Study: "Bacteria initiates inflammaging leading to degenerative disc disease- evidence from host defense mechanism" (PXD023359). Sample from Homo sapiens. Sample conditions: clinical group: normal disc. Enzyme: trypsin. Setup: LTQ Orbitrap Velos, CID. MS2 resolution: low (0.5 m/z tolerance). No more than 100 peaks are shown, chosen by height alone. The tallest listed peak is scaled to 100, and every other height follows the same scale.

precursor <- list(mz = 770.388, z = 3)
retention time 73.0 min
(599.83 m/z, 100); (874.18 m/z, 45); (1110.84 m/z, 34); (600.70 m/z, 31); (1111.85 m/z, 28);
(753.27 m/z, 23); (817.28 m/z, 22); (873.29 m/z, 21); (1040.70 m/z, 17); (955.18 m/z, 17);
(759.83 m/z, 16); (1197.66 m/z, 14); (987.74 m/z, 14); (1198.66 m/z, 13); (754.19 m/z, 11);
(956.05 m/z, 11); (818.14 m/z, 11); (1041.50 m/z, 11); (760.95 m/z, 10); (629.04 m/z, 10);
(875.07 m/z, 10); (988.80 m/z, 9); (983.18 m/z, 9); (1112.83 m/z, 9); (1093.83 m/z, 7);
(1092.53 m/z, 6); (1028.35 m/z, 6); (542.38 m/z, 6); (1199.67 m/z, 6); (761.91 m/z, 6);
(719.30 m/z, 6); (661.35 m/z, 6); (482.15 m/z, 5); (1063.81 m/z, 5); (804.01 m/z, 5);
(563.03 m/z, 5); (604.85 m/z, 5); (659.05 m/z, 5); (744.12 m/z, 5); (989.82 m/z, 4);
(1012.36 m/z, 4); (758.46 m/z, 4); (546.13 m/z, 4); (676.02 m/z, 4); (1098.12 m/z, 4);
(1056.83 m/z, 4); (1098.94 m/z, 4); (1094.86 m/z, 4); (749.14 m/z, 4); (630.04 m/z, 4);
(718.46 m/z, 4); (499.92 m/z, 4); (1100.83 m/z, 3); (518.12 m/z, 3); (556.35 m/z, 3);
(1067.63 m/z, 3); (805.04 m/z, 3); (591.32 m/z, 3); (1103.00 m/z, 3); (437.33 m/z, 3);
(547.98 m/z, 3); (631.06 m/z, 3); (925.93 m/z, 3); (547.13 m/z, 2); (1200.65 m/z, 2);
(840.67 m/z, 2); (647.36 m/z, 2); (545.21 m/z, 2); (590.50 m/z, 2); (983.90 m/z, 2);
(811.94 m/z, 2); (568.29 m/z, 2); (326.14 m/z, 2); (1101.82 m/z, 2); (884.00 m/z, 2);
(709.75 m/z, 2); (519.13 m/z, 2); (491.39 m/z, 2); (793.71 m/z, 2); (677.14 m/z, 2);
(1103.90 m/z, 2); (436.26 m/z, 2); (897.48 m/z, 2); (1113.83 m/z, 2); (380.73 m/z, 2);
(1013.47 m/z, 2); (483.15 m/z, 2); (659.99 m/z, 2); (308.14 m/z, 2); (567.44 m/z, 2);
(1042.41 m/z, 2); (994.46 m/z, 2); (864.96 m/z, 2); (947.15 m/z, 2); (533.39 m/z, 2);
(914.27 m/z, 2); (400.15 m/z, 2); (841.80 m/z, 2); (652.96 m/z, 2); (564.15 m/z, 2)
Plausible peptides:
#1 LDGN(deam)YLKPPIPLDLMMC(pam)FR picked at isotope +1 30%
#2 LDGNYLKPPIPLDLMMC(pam)FR picked at isotope +2 5%
A deamidated peptide is hard to tell from a heavier isotope of the unmodified one.
Measured neutral mass: 2308.142 Da (M+1 peak)
Annotated peaks for the leading candidate:
ion	m/z
y5	758.46
y14++	873.29
y17++	1040.70
b18++	1067.63
y18++	1098.12